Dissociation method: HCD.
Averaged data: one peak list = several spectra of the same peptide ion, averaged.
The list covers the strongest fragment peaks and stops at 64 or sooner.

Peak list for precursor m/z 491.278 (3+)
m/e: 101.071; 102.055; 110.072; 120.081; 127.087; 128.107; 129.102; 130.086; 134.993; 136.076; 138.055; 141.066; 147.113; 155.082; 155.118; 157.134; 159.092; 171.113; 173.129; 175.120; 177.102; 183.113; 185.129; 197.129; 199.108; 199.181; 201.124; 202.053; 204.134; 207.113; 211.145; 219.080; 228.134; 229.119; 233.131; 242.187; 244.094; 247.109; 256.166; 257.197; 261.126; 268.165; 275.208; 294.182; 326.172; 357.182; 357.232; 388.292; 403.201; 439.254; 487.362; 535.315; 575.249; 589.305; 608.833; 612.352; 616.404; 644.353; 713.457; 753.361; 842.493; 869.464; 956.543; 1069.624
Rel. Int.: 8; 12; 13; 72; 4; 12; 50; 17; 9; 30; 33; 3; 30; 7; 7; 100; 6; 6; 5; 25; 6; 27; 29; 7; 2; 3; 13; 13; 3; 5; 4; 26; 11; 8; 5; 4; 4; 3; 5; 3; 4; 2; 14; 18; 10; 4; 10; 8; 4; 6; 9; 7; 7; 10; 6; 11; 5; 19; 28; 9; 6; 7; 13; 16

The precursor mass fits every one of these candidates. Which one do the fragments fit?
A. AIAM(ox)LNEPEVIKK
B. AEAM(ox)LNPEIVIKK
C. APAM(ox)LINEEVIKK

AIAM(ox)LNEPEVIKK, labeled A.

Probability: 0.99
Explained peaks:
102.055: Imm-E
129.102: y1-H2O
130.086: y1-NH3
147.113: y1
157.134: a2
185.129: b2
256.166: b3
257.197: y2-H2O
275.208: y2
326.172: internal PEV
357.182: internal LNE
357.232: y6^2+
388.292: y3
403.201: b4
439.254: internal PEVI
487.362: y4
535.315: y9^2+
608.833: y10^2+
612.352: y11-CH4SO^2+
616.404: y5
644.353: y11^2+
713.457: y6
842.493: y7
956.543: y8
1069.624: y9